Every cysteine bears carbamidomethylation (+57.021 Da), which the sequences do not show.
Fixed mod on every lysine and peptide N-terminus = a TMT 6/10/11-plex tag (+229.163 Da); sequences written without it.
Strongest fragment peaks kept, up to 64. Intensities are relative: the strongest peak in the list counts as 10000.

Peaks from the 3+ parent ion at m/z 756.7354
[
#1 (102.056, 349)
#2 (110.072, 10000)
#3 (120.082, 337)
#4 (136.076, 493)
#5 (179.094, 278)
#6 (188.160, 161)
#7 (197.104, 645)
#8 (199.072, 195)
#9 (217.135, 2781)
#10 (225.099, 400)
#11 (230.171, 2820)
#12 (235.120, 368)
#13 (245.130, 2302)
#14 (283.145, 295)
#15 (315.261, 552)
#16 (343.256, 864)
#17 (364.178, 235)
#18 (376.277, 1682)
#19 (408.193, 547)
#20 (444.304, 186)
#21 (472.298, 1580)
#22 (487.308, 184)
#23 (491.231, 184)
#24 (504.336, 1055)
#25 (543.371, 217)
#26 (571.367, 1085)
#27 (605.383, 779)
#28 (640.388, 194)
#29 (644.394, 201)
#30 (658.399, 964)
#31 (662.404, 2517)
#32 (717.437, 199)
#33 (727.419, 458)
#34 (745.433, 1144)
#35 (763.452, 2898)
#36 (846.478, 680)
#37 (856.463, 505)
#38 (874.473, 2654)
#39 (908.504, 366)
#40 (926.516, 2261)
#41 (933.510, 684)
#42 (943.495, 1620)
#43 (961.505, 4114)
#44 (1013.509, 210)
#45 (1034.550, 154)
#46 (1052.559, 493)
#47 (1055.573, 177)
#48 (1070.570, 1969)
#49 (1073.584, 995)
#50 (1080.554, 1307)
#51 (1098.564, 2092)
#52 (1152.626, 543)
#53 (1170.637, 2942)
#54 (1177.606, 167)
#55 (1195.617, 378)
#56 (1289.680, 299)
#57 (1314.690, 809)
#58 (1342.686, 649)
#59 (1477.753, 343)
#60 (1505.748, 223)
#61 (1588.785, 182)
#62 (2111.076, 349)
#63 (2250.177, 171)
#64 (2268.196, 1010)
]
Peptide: IEVSSESHPFYTGTQK
Probability: 0.99
Theoretical neutral mass: 2267.1840 Da; Precursor error: +0.2 ppm; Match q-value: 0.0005; Species: Cupriavidus necator; Observed mass: 2267.184 Da; Order taken from the database: none
Marked peaks: 102.056 is immonium E | 110.072 is immonium H | 120.082 is immonium F | 136.076 is immonium Y | 197.104 is int(SH-CO) | 217.135 is int(PF-CO) | 225.099 is int(SH) | 230.171 is cleaved tag | 235.120 is int(HP) | 245.130 is int(PF) | 315.261 is a1 | 343.256 is b1 | 376.277 is y1 | 408.193 is int(PFY) | 444.304 is a2 | 472.298 is b2 | 487.308 is y2-NH3 | 504.336 is y2 | 543.371 is a3 | 571.367 is b3 | 605.383 is y3 | 640.388 is b4-H2O | 644.394 is y4-H2O | 658.399 is b4 | 662.404 is y4 | 717.437 is a5 | 727.419 is b5-H2O | 745.433 is b5 | 763.452 is y5 | 846.478 is a6 | 856.463 is b6-H2O | 874.473 is b6 | 908.504 is y6-H2O | 926.516 is y6 | 933.510 is a7 | 943.495 is b7-H2O | 961.505 is b7 | 1055.573 is y7-H2O | 1070.570 is a8 | 1073.584 is y7 | 1080.554 is b8-H2O | 1098.564 is b8 | 1152.626 is y8-H2O | 1170.637 is y8 | 1177.606 is b9-H2O | 1195.617 is b9 | 1289.680 is y9-H2O | 1314.690 is a10 | 1342.686 is b10 | 1477.753 is a11 | 1505.748 is b11 | 1588.785 is b12-H2O | 2268.196 is p

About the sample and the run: The sample was obtained from Cupriavidus necator H16. The sample was digested using trypsin. Data acquired on Q Exactive. The software merged each recognised isotope cluster into one peak at charge 1.